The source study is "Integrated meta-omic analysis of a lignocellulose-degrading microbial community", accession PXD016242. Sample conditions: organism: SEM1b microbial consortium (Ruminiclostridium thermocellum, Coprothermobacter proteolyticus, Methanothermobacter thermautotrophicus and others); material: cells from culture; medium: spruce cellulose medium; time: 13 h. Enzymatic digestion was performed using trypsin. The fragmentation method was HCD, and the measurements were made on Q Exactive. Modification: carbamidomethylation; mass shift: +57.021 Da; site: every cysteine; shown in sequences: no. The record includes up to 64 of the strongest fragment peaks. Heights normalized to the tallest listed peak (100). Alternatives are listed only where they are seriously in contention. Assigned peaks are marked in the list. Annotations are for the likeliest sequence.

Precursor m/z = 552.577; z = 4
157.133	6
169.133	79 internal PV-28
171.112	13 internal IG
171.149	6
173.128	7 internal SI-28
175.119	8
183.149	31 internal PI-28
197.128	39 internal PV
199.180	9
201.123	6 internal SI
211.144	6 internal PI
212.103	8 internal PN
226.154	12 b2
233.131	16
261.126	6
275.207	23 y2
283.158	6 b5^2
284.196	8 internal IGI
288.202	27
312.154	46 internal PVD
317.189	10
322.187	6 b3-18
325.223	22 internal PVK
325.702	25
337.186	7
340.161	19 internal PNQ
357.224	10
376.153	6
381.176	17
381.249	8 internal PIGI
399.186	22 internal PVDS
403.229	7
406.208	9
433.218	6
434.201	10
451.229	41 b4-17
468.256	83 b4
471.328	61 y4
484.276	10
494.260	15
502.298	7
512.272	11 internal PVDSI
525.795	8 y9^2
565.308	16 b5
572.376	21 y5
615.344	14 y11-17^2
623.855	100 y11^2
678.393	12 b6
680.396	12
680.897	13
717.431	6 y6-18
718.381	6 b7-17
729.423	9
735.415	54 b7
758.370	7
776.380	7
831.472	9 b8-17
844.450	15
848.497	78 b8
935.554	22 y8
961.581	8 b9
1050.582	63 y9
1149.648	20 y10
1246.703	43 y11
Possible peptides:
1) KPNQPIGIIPVDSIYTPVKK	confident
PTMs: none; Molecular formula: C103H171N25O28; Theoretical neutral mass: 2206.2725 Da; Bonds covered: 13 of 19; Taxon: Thermoclostridium stercorarium